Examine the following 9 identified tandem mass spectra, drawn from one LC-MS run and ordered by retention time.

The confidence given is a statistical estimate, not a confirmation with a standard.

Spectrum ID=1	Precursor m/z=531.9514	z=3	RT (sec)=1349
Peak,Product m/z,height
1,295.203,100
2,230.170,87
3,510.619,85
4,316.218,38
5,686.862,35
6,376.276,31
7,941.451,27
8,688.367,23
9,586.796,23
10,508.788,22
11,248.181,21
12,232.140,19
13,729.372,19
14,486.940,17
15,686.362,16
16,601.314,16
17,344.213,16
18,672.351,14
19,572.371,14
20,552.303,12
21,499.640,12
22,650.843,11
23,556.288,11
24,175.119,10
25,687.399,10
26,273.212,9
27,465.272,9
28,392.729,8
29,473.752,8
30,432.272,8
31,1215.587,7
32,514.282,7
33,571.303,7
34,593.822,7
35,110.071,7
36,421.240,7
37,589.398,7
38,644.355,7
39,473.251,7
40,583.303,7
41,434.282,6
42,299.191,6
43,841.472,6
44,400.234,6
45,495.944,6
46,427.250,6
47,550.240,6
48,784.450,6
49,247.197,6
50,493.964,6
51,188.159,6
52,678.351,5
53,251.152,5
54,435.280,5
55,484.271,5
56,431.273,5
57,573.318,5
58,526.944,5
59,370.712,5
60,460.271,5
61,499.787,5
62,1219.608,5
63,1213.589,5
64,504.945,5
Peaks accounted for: intact tag (230.170), y3++ (295.203), a1+ (316.218), b1+ (344.213), y1+ (376.276), y5-NH3++ (392.729), y6-NH3++ (421.240), b2-CH4SO+ (427.250), y7++ (465.272), y8-H2O++ (499.787), y8++ (508.788), p-CH4SO+++ (510.619), b3-CH4SO+ (514.282), y9++ (552.303), y3-NH3+ (572.371), y3+ (589.398), b4-CH4SO+ (601.314), b5-CH4SO+ (672.351), y4-NH3+ (687.399), b6-CH4SO+ (729.372), y5-NH3+ (784.450), y6-NH3+ (841.472), b8-CH4SO+ (941.451)
Peptide call: (+229.16)-NM(+15.99)SSAGPDGRK(+229.16) [0.99]
Formula: C59[13C]8H114N18[15N]2O22S; Mass error: -1.4 ppm; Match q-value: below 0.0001

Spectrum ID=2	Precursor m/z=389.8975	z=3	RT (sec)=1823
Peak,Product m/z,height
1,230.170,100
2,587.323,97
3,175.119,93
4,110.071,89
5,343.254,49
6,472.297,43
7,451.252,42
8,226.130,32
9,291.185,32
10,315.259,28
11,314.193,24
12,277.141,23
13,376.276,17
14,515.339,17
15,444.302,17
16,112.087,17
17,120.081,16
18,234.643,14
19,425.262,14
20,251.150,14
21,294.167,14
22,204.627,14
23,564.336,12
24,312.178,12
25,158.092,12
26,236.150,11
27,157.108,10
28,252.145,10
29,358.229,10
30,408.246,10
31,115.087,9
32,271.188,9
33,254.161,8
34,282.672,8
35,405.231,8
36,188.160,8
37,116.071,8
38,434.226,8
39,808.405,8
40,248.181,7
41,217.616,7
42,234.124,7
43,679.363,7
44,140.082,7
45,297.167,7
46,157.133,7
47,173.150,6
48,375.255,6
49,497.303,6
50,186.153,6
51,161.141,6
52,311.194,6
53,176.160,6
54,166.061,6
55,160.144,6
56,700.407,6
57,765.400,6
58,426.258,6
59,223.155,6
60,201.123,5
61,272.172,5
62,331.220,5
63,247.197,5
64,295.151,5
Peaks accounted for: H immonium (110.071), R-NH3 immonium (112.087), y1-H2O+ (157.108), y1-NH3+ (158.092), y1+ (175.119), int(LH-CO) (223.155), y3-NH3++ (226.130), intact tag (230.170), y3++ (234.643), int(LH) (251.150), y4-NH3++ (282.672), y4++ (291.185), int(HR) (294.167), y2-NH3+ (314.193), a1+ (315.259), y2+ (331.220), b1+ (343.254), a2+ (444.302), y3-NH3+ (451.252), b2+ (472.297), y4-NH3+ (564.336), b3+ (587.323), y5-NH3+ (679.363), b4+ (700.407), y6-NH3+ (808.405)
Peptide call: (+229.16)-LEDLHRR [0.99]
Formula: C47[13C]4H87N16[15N]O14; Mass error: -1.4 ppm; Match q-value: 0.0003

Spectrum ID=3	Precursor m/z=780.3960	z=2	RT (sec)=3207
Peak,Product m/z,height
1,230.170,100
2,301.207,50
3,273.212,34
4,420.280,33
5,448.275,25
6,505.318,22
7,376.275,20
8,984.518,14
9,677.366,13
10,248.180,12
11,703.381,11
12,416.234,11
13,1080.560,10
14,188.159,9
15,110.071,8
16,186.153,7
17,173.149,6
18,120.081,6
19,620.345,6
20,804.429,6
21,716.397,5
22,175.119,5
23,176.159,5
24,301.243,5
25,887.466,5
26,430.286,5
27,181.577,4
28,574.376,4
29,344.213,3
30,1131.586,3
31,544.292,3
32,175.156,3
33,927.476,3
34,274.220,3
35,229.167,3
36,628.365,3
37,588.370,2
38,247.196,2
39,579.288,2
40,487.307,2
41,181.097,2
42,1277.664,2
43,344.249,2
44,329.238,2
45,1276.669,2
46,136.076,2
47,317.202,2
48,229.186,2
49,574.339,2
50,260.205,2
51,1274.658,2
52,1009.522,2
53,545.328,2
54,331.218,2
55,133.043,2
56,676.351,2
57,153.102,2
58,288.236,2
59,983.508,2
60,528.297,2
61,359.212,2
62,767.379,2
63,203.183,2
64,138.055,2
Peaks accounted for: F immonium (120.081), intact tag (230.170), a1+ (273.212), b1+ (301.207), y1+ (376.275), a2+ (420.280), b2+ (448.275), y2-H2O+ (487.307), y2+ (505.318), b3+ (545.328), y3+ (620.345), b4-CH4SO+ (628.365), y4-CH4SO+ (703.381), y4+ (767.379), y5-CH4SO+ (804.429)
Peptide call: (+229.16)-AFPM(+15.99)TM(+15.99)DEK(+229.16) [0.99]
Formula: C62[13C]8H112N12[15N]2O21S2; Mass error: -0.2 ppm; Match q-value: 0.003

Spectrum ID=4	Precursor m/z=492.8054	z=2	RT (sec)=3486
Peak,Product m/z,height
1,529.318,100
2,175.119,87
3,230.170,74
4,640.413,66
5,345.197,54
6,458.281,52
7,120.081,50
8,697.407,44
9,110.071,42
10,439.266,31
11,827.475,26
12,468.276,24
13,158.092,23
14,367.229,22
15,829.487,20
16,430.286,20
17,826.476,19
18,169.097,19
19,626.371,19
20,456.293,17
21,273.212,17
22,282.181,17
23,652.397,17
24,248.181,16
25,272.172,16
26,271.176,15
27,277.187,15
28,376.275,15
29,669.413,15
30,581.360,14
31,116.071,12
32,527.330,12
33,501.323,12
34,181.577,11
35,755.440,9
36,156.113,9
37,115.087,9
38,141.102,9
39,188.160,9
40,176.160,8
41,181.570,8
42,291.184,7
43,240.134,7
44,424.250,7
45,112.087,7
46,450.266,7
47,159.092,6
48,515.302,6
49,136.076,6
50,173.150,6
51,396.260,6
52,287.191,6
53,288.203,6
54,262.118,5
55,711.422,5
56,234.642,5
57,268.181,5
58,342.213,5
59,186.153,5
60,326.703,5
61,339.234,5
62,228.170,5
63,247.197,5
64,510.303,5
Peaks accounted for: R-NH3 immonium (112.087), int(AP-CO) (141.102), y1-NH3+ (158.092), int(AP) (169.097), y1+ (175.119), intact tag (230.170), int(APA) (240.134), y2-NH3+ (271.176), int(LAP) (282.181), y2+ (288.203), y3-NH3+ (342.213), b1+ (345.197), a2+ (430.286), y4-NH3+ (439.266), y4+ (456.293), b2+ (458.281), a3+ (501.323), y5-NH3+ (510.303), y5+ (527.330), b3+ (529.318), b4+ (626.371), y6+ (640.413), a5+ (669.413), b5+ (697.407)
Peptide call: (+229.16)-DLAPALR [0.99]
Formula: C41[13C]4H78N11[15N]O12; Mass error: -0.4 ppm; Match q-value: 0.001

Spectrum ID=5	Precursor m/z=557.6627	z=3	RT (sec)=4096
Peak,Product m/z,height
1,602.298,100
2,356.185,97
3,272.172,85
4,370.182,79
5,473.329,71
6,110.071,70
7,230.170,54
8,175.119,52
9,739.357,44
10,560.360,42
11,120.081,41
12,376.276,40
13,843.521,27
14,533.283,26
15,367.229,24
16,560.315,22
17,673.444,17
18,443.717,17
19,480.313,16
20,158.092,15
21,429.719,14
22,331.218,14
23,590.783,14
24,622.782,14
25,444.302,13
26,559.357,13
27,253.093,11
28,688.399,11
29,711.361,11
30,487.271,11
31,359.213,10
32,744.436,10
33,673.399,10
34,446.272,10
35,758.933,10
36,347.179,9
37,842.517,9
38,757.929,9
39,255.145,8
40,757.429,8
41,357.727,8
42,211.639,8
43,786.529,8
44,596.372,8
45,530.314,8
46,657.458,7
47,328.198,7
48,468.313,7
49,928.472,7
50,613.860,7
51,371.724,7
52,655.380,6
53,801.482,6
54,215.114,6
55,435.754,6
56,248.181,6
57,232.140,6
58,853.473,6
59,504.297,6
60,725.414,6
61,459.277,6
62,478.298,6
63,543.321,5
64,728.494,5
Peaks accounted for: y1-NH3+ (158.092), y1+ (175.119), y2-NH3+ (215.114), intact tag (230.170), y2+ (232.140), y3-NH3+ (328.198), b4++ (371.724), b5++ (435.754), y4+ (446.272), b2-NH3+ (468.313), y5+ (559.357), b3-NH3+ (596.372), y6+ (688.399), b4-NH3+ (725.414), y7+ (801.482), b5-NH3+ (853.473)
Peptide call: (+229.16)-VRQEQLELTLGR [0.90]
Formula: C69[13C]4H128N21[15N]O22; Mass error: -0.9 ppm; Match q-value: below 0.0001
Another precursor seems to contribute: (+229.16)-EQDHFLISPK(+229.16) (3+, m/z 557.99): y1+ (376.276), y2+ (473.329), b2+ (487.271), y3+ (560.360), b3+ (602.298), y4+ (673.444), b4+ (739.357), y5+ (786.529)

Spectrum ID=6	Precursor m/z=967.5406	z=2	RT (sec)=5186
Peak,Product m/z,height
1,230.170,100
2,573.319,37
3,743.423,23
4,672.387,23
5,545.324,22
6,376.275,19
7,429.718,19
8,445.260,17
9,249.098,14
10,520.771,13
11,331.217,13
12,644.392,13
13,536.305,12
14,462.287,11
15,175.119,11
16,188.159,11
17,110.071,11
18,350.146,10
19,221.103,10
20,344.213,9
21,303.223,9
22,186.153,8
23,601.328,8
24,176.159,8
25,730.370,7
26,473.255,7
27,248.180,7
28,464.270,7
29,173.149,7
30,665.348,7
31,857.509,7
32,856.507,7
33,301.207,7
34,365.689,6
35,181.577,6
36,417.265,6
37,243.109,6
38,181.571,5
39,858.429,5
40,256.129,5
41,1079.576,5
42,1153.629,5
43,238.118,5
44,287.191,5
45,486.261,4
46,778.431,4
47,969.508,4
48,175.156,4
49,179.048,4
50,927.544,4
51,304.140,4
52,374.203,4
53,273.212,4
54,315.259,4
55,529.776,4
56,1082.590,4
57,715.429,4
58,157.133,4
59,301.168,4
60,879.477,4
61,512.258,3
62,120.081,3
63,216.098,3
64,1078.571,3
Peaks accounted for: intact tag (230.170), a1+ (303.223), b1+ (331.217), y1+ (376.275), a2+ (417.265), b2+ (445.260), y2+ (536.305), a3+ (545.324), b3+ (573.319), a4+ (644.392), y3+ (665.348), b4+ (672.387), a5+ (715.429), b5+ (743.423), y4+ (778.431), b6+ (856.507), b6+ M+1 (857.509), y5+ (879.477), b7+ (927.544), y7+ (1078.571)
Peptide call: (+229.16)-TNQVAIAQTLEC(+57.02)K(+229.16) [0.99]
Formula: C77[13C]8H146N20[15N]2O26S; Mass error: -2.2 ppm; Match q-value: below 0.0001

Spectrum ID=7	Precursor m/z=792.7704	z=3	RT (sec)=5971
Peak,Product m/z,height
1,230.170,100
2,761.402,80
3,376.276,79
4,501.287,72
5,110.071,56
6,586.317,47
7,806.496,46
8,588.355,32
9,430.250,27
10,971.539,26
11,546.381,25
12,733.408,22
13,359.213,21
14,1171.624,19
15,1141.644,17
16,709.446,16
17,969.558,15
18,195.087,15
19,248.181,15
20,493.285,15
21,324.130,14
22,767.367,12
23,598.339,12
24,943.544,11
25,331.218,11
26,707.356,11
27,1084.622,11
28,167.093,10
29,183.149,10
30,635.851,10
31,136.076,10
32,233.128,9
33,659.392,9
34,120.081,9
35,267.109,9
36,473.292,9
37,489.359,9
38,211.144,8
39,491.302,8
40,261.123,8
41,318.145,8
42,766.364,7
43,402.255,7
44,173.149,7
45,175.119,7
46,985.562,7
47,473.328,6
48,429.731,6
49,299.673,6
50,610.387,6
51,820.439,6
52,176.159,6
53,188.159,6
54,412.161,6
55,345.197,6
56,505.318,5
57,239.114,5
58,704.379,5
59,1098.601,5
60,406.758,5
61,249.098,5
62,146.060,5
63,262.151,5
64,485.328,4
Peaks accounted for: H immonium (110.071), Y immonium (136.076), int(GH-CO) (167.093), int(PL-CO) (183.149), int(GH) (195.087), int(PL) (211.144), intact tag (230.170), int(PY-CO) (233.128), int(HE-CO) (239.114), int(HE-H2O) (249.098), int(PY) (261.123), int(HE) (267.109), int(PYG) (318.145), int(GHE) (324.130), a1+ (331.218), b1+ (359.213), y1+ (376.276), a2+ (402.255), b2+ (430.250), a3+ (473.292), y2+ (489.359), b3+ (501.287), y3+ (546.381), b4+ (598.339), b11++ (704.379), y4+ (709.446), a5+ (733.408), b5+ (761.402), y5+ (806.496), a7+ (943.544), y6+ (969.558), b7+ (971.539), b8+ (1084.622), y7+ (1098.601), b9+ (1141.644)
Peptide call: (+229.16)-EAAPYPLIGHEYPYGIK(+229.16) [0.99]
Formula: C108[13C]8H172N22[15N]2O29; Mass error: -1.6 ppm; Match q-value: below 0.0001

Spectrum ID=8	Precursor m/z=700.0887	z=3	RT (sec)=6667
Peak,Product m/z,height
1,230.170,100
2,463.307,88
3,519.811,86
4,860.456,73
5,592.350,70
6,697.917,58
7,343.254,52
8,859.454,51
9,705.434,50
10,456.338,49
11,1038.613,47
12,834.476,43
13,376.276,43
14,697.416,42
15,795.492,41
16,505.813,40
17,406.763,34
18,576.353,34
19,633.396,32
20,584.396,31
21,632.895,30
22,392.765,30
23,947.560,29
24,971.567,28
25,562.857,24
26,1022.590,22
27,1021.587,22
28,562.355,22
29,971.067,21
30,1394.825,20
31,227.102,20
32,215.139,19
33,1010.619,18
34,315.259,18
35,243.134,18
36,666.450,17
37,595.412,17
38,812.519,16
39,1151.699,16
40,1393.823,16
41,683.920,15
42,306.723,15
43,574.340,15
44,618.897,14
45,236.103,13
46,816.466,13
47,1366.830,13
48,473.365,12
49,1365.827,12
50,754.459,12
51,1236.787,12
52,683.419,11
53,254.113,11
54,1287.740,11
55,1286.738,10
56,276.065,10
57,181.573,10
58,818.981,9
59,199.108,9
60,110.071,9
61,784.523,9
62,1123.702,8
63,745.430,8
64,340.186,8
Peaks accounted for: int(EP-CO) (199.108), int(EI-CO) (215.139), int(EP) (227.102), intact tag (230.170), int(EI) (243.134), b3++ (306.723), a1+ (315.259), int(PEI) (340.186), b1+ (343.254), y1+ (376.276), b5++ (406.763), b2+ (456.338), y2+ (463.307), b7++ (519.811), y3-H2O+ (574.340), b8++ (576.353), y3+ (592.350), b3-NH3+ (595.412), b9++ (632.895), b9++ M+1 (633.396), b4-NH3+ (666.450), b10++ (697.416), b10++ M+1 (697.917), y4+ (705.434), a5+ (784.523), b5-NH3+ (795.492), b5+ (812.519), y5-H2O+ (816.466), y5+ (834.476), y6+ (947.560), a7+ (1010.619), b7-NH3+ (1021.587), b7-NH3+ M+1 (1022.590), b7+ (1038.613), a8+ (1123.702), b8+ (1151.699), y9+ (1286.738), y9+ M+1 (1287.740), a10+ (1365.827), a10+ M+1 (1366.830), b10+ (1393.823), b10+ M+1 (1394.825)
Peptide call: (+229.16)-ILRAEPEILELESK(+229.16) [0.99]
Formula: C89[13C]8H166N20[15N]2O28; Mass error: -0.4 ppm; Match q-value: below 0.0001

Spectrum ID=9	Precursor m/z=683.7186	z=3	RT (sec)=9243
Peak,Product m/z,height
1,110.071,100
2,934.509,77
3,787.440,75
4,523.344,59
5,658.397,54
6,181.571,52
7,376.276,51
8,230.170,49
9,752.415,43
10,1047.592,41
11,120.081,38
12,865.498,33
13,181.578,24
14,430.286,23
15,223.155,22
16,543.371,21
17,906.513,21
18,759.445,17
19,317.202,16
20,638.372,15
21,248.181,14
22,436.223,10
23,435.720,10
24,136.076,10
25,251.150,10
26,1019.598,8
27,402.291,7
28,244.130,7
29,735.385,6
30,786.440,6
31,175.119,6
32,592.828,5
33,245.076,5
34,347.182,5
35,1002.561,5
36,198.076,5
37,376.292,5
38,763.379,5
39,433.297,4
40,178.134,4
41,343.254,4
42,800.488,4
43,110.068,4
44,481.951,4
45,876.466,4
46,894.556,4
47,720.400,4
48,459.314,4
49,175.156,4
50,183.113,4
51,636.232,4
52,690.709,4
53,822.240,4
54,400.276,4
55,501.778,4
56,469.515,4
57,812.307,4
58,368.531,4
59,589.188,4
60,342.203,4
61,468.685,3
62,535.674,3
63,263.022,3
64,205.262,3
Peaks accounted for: H immonium (110.071), F immonium (120.081), int(LH-CO) (223.155), intact tag (230.170), int(DE) (245.076), int(LH) (251.150), b1+ (317.202), int(IID) (342.203), y1+ (376.276), a2+ (402.291), b2+ (430.286), y6++ (501.778), y2+ (523.344), b3+ (543.371), b8++ (592.828), y3+ (638.372), b4+ (658.397), y4-NH3+ (735.385), y4+ (752.415), a5+ (759.445), b5+ (787.440), y5+ (865.498), a6+ (906.513), b6+ (934.509), y6+ (1002.561), a7+ (1019.598), b7+ (1047.592)
Peptide call: (+229.16)-SIIDEFLHINDFK(+229.16) [0.99]
Formula: C90[13C]8H151N19[15N]2O26; Mass error: -0.4 ppm; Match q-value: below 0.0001

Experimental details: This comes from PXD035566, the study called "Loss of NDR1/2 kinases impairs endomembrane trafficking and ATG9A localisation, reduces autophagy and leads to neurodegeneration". Species: Mus musculus. Sample details: strain: C57BL/6J background; material: hippocampus; time: postnatal day 20; extract: total proteome (phospho-enrichment flow-through), high-pH reversed-phase fraction; tmt mix: 5 control and 5 Ndr1/2 double knockout hippocampi; fraction: high-pH fraction 4. Proteolysis: trypsin. Instrument: Orbitrap Eclipse (fragmentation by HCD).